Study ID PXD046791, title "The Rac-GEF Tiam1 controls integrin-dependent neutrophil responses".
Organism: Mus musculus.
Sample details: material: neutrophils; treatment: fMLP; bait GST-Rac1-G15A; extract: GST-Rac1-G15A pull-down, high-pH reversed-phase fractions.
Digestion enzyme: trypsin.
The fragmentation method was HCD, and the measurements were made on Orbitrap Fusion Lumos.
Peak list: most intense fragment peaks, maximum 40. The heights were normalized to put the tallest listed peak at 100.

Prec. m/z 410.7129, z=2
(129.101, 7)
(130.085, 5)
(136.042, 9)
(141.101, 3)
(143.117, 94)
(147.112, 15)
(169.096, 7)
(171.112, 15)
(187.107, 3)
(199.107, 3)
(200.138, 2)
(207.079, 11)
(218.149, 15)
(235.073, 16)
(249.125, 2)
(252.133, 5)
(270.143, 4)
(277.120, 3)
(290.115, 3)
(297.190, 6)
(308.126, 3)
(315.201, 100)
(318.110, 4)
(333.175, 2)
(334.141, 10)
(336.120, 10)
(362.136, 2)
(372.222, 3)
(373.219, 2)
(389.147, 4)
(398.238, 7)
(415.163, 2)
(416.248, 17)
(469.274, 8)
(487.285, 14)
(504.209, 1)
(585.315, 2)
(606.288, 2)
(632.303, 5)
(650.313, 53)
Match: GLM[Dioxidation]ATPAK (confidence 0.90)
Elemental formula: C34H61N9O12S; Matched intensity: 93%; Backbone bonds with an ion: 6 of 7
Annotation:
y1-H2O+: 129.101
y1-NH3+: 130.085
int(PA-CO): 141.101
a2+: 143.117
y1+: 147.112
int(PA): 169.096
b2+: 171.112
int(TP): 199.107
y2-H2O+: 200.138
int(M[Dioxidation]A-CO): 207.079
y2+: 218.149
int(M[Dioxidation]A): 235.073
int(LM[Dioxidation]-CO): 249.125
int(ATP-H2O): 252.133
int(ATP): 270.143
int(LM[Dioxidation]): 277.120
y3-H2O+: 297.190
y3+: 315.201
int(M[Dioxidation]AT-H2O): 318.110
b3+: 334.141
int(M[Dioxidation]AT): 336.120
y4-H2O+: 398.238
y4+: 416.248
y5-H2O+: 469.274
y5+: 487.285
y6-H2O+: 632.303
y6+: 650.313